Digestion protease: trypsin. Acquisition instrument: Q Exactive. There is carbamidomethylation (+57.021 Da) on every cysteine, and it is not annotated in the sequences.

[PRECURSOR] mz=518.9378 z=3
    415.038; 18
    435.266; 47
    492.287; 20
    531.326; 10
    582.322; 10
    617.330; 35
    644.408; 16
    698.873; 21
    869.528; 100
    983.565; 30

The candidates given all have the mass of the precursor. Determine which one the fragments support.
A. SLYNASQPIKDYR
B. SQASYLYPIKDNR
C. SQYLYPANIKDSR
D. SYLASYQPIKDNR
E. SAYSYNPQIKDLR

The answer is SAYSYNPQIKDLR, option E. Totals of matched b and y ions: 0 for A, 0 for B, 0 for C, 0 for D and 8 for E.

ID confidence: near certain
Assignments: 435.266 y7^2, 492.287 y8^2, 531.326 y4, 582.322 int. PQIKD, 617.330 y10^2, 644.408 y5, 698.873 y11^2, 869.528 y7, 983.565 y8